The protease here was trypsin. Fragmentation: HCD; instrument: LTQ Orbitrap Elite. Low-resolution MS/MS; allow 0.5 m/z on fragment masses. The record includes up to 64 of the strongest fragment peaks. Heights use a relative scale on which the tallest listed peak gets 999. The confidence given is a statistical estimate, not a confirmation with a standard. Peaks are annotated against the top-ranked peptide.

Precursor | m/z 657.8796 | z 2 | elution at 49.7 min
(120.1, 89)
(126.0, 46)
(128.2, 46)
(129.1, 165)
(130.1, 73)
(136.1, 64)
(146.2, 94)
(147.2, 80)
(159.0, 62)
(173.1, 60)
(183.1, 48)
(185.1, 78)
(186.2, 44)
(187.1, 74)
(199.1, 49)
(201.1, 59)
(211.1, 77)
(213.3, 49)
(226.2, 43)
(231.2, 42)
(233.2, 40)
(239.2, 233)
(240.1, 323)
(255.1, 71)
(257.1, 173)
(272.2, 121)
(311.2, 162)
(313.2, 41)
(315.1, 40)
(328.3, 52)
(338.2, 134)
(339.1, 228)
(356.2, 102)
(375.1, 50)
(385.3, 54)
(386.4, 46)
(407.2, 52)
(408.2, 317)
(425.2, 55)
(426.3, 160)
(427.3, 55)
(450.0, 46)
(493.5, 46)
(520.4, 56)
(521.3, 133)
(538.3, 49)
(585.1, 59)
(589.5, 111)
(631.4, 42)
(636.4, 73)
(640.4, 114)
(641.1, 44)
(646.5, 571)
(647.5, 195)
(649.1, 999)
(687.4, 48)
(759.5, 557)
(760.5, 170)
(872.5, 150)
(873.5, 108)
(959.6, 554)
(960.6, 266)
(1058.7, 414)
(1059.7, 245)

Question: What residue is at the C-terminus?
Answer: Residue: arginine (R).

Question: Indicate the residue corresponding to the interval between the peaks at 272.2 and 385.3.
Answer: Observed difference: 113.1. Matching residue: leucine or isoleucine (L/I). Residue mass: 113.1.

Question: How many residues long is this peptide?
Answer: It has 12 residues.

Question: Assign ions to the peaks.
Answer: y2 +PR (272.2) | y3 +L (385.3) | y5 +GF (589.5) | y6 +G (646.5) | y7 +L (759.5) | y8 +I (872.5) | y9 +S (959.6) | y10 +V (1058.7) | b2 +QQ (257.1) | b3 +V (356.2) | y2-NH3 (255.1) | b2-H2O (239.2) | b2-NH3 (240.1) | b3-H2O (338.2) | b3-NH3 (339.1) | b4-H2O (425.2) | b4-NH3 (426.3) | b5-H2O (538.3) | a3 (328.3) | p-H2O++ (649.1) | F immonium (120.1) | b4-NH3 M+1 (427.3) | y6 M+1 (647.5) | y7 M+1 (760.5) | y8 M+1 (873.5) | y9 M+1 (960.6) | y10 M+1 (1059.7)

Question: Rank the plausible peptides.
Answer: {"QQVSILGGFLPR": "99%"}

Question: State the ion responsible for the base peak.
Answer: The identity of the m/z 649.1 peak is p-H2O++: the whole peptide after loss of water.

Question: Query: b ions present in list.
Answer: b2 and b3.

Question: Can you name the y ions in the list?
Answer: y2, y3, y5, y6, y7, y8, y9 and y10.